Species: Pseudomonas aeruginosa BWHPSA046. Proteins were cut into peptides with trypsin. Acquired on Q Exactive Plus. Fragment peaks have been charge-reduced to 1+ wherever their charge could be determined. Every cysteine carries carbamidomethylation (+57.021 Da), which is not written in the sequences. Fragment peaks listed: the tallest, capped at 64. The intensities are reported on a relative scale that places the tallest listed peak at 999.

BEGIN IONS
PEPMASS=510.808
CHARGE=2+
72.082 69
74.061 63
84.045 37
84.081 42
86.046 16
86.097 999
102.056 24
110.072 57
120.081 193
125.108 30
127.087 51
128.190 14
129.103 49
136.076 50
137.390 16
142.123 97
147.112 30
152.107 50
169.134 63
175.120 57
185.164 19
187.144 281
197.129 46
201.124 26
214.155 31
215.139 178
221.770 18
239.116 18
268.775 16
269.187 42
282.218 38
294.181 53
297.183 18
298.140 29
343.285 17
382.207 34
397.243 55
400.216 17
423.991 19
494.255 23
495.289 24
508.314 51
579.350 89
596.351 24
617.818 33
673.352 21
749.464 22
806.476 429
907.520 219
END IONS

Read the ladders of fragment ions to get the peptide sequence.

Precursor m/z 510.808, charge 2+, neutral mass 1019.601 Da.

Take water plus a proton (19.018) as the start and read the y series from the C-terminus:
y1 147.112: +128.094 = K
y2 294.181: +147.069 = F
y4 508.314: +214.133 = a mass that would fit L/I + T
y5 579.350: +71.036 = A
y7 749.464: +170.114 = a mass that would fit A + V, or G + L/I
y8 806.476: +57.012 = G
y9 907.520: +101.044 = T
Going from the last y ion to the whole peptide (MH+): 113.09 = L/I

Result: LTG<gap 170.114>A<gap 214.133>FK, incomplete where a mass is shown. L is written for L/I.

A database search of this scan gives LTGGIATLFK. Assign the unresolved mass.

170.114 = GI (calculated 170.106)
214.133 = TL (calculated 214.132)
Calculated mass 1019.602 Da; observed 1019.601 Da.

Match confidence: near certain, 99%
What each peak is:
ion	m/z
L/I immonium	86.10
y8	806.48
a2	187.14
y9	907.52
F immonium	120.08
b2	215.14
y5	579.35
T immonium	74.06
y2	294.18
y4	508.31
y1-18	129.10
b2-18	197.13
K-17 immonium	84.08
y1	147.11
b6-18	495.29
y7	749.46